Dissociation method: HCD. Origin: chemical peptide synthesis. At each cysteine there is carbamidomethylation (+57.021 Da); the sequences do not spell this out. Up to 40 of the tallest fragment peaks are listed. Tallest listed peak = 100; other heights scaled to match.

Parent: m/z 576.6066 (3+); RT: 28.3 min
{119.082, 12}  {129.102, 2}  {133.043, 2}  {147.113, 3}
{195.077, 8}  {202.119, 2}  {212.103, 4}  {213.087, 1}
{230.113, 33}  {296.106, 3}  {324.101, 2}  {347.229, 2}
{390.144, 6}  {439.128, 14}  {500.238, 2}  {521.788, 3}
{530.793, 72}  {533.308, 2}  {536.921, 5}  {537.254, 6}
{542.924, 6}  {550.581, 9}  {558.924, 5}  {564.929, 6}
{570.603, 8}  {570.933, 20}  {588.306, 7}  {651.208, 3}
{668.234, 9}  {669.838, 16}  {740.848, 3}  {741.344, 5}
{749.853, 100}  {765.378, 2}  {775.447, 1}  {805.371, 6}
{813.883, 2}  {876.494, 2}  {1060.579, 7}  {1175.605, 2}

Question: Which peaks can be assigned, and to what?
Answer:
147.113 y1 +K
347.229 y3 +SL
533.308 y4 +W
775.447 y6 +NK
876.494 y7 +T
1060.579 y9 +PS
530.793 y9++
1175.605 y10 +D
588.306 y10++
669.838 y11++ +Y
749.853 y12++ +C
500.238 y12+++
813.883 y13++ +Q
542.924 y13+++
230.113 b2 +TQ
390.144 b3 +C
668.234 b5 +YD
129.102 y1-H2O
521.788 y9-H2O++
740.848 y12-H2O++
741.344 y12-NH3++
805.371 y13-NH3++
212.103 b2-H2O
213.087 b2-NH3
651.208 b5-NH3
202.119 a2
570.603 parent-H2O+++
570.933 parent-NH3+++
296.106 int CY-CO
324.101 int CY
439.128 int CYD
133.043 immonium C(cam)

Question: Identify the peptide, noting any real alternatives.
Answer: TQCYDPSTNKWSLK (very strong)